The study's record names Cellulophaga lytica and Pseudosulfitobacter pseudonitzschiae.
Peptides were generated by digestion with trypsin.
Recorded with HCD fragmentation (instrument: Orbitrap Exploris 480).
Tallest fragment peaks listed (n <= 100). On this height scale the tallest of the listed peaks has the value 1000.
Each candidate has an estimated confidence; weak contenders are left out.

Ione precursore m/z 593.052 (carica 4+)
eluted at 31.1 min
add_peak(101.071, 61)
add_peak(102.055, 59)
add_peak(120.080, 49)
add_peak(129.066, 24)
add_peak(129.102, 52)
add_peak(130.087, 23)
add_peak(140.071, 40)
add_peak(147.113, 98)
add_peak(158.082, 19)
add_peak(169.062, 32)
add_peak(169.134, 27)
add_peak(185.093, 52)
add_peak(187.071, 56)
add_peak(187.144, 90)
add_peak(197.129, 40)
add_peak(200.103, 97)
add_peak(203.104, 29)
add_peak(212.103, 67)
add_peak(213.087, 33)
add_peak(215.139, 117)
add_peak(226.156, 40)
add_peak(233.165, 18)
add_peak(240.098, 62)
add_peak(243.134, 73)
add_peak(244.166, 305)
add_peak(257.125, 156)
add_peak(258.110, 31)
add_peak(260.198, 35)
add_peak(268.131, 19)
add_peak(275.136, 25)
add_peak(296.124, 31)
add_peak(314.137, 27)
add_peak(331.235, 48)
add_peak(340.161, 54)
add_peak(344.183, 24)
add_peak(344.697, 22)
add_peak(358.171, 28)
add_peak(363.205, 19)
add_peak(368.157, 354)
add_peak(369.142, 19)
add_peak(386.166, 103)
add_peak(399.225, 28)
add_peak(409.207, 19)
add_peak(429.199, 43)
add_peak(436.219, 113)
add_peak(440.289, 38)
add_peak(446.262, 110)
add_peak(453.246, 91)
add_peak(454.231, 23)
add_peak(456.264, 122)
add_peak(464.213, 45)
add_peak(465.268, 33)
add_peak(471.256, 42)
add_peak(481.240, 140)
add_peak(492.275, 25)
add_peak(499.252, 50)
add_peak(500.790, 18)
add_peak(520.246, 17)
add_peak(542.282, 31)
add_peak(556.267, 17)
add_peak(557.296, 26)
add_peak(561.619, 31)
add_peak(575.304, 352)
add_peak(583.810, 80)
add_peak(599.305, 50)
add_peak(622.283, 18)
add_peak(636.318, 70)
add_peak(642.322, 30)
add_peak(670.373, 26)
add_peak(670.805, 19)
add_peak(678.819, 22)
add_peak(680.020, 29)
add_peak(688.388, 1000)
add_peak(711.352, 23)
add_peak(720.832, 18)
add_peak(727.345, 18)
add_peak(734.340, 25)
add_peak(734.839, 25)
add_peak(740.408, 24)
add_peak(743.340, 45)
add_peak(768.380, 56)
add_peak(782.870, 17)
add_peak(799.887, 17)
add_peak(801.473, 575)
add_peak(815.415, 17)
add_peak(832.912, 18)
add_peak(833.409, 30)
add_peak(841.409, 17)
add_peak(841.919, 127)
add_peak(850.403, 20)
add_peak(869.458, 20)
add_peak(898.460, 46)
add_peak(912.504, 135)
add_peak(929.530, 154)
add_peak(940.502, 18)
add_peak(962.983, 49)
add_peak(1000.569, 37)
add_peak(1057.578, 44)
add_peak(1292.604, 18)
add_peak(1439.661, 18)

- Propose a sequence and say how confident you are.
  ETTLEIFNTKDHAEWNPVPK, probability 99%

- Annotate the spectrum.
  y1 147.113
y2 244.166
y4 440.289
y6 740.408
y7 869.458
y8 940.502
y12²⁺ 711.352
y13²⁺ 768.380
y14²⁺ 841.919
y14³⁺ 561.619
y15²⁺ 898.460
y15³⁺ 599.305
y16²⁺ 962.983
y16³⁺ 642.322
y17³⁺ 680.020
y1-H2O 129.102
y1-NH3 130.087
y2-H2O 226.156
y14-H2O²⁺ 832.912
y14-NH3²⁺ 833.409
b2-H2O 213.087
b3-H2O 314.137
b5-H2O 556.267
a1 102.055
a2 203.104
immonium F 120.080
Looks chimeric with: EGAQILEDALK/2 at m/z 593.82, with b2 187.071, b3 258.110, y2 260.198, y3 331.235, b4 386.166, y4 446.262, b5 499.252, y5 575.304, y6 688.388, y7 801.473, y8 929.530, y9 1000.569